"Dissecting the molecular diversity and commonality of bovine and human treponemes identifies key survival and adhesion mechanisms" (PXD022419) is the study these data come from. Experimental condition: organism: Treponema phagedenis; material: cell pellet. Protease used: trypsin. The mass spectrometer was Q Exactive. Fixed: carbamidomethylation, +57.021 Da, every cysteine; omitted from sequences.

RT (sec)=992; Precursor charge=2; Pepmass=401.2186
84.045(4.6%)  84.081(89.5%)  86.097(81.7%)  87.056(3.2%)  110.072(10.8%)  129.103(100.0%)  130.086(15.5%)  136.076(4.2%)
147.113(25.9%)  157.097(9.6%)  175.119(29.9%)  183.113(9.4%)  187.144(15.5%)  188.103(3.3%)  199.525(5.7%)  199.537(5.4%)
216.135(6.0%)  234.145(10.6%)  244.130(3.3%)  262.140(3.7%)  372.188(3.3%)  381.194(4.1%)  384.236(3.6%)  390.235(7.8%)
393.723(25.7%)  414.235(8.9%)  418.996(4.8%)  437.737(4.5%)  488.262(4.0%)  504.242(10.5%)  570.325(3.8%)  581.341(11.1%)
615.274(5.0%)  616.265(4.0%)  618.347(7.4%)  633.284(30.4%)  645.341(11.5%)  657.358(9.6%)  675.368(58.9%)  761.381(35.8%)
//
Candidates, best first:
1. GVM(ox)LTHK	85%
2. anything else	15%
Modified residues: oxidation on M3
Calculated monoisotopic mass: 800.4215 Da
Intensity explained: 51%
Bonds covered: 2 of 6
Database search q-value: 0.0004
Measured neutral mass: 800.423 Da
Residues whose order the peaks leave open: G1-V2, M3-H6
Annotation: Imm-K-NH3 (84.081), Imm-L/I (86.097), Imm-H (110.072), a2 (129.103), y1-NH3 (130.086), y1 (147.113), b2 (157.097), y5-CH4SO (581.341), y5 (645.341)